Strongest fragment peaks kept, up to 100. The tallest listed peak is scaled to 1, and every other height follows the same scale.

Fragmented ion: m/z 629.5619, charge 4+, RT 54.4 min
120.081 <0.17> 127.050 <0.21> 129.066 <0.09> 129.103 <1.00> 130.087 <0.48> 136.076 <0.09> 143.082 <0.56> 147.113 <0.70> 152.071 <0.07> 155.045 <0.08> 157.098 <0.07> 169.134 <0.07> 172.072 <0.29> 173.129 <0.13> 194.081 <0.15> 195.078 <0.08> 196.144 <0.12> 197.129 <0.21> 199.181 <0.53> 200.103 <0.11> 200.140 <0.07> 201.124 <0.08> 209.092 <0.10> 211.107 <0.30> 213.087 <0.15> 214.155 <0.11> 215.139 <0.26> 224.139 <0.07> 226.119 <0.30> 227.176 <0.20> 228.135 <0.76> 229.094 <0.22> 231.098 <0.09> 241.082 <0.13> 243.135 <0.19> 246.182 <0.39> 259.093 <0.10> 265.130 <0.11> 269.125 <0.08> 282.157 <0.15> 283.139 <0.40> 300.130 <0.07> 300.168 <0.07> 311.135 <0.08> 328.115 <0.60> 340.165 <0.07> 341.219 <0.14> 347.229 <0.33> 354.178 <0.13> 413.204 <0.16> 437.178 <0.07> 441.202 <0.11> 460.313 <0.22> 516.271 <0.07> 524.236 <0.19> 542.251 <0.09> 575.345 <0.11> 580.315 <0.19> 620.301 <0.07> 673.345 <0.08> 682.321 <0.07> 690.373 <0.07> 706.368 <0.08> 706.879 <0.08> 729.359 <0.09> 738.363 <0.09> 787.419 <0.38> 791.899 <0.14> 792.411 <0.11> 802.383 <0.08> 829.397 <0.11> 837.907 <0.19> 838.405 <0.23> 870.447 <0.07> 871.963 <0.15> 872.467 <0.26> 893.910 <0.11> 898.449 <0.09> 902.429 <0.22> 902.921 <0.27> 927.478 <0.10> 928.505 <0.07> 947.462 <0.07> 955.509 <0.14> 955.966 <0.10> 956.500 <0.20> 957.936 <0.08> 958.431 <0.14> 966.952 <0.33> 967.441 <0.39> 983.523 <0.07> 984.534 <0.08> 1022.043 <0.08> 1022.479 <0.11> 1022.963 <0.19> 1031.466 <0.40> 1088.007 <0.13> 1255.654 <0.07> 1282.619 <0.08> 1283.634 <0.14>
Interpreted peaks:
  147.11 y1
  580.32 y9++
  673.35 y11++
  802.38 y13++
  837.91 y14++
  902.43 y15++
  966.95 y16++
  1031.47 y17++
  1088.01 y18++
  228.14 b2
  341.22 b3
  129.10 y1-H2O
  130.09 y1-NH3
  729.36 y12-NH3++
  829.40 y14-NH3++
  893.91 y15-NH3++
  957.94 y16-H2O++
  958.43 y16-NH3++
  1022.96 y17-NH3++
  211.11 b2-NH3
  200.14 a2
  838.41 y14++ iso1
Candidate: VQLLEEEAEEADRNLRETNEK
Confidence in the match: very strong
Formula: C103H171N31O42; Calculated monoisotopic mass: 2514.2198 Da; Error: -0.5 ppm; Precursor neutral mass: 2514.218 Da; Order taken from the database: V1-Q2, A11-D12, R13-E20

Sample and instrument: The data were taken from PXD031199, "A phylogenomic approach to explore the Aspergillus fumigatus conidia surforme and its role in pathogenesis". Sample conditions: material: conidial surface peptides (trypsin shaving); medium: potato dextrose agar. Proteolytic enzyme: trypsin. MS used: Q Exactive HF.